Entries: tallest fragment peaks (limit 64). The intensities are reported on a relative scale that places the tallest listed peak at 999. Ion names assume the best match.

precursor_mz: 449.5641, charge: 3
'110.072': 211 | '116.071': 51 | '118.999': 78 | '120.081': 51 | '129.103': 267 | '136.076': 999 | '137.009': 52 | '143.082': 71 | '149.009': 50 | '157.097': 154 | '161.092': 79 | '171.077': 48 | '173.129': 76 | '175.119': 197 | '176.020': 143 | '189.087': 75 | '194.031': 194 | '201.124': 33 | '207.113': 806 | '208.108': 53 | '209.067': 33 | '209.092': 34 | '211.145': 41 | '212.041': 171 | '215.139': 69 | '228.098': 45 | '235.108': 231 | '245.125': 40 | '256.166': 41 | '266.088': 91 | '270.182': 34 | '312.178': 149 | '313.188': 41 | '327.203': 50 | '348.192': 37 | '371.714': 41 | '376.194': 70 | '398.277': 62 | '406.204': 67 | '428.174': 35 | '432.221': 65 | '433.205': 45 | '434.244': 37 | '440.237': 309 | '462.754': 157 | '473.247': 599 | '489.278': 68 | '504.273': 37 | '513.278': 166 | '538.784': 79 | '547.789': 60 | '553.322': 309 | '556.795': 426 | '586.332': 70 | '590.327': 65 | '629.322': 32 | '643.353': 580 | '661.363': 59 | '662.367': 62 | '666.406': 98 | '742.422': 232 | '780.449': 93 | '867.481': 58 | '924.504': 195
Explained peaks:
| m/z | ion |
|---|---|
| 175.119 | y1 |
| 312.178 | y2 |
| 440.237 | y3 |
| 553.322 | y4 |
| 666.406 | y5 |
| 780.449 | y6 |
| 867.481 | y7 |
| 434.244 | y7++ |
| 924.504 | y8 |
| 462.754 | y8++ |
| 513.278 | y9++ |
| 556.795 | y10++ |
| 235.108 | b2 |
| 504.273 | y9-H2O++ |
| 547.789 | y10-H2O++ |
| 629.322 | y11-H2O++ |
| 207.113 | a2 |
| 161.092 | int(ST-CO) |
| 171.077 | int(ST-H2O) |
| 189.087 | int(ST) |
| 110.072 | imm. H |
| 136.076 | imm. Y |
Possible sequences: {"AYSTGSNLIQHR": "90%"}
From protein: Zinc finger protein 573 (ZNF573, Q86YE8) | Position in protein: 478-489 | Taxon: Homo sapiens | Neutral mass: 1345.670 Da | Residues the ladder does not order: A1-Y2

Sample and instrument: Sample source (organism): Homo sapiens. Experimental condition: strain: U2OS; material: cells; method: Q Exactive HF; fraction: F4. Proteins were proteolysed with trypsin. Frag. method: HCD.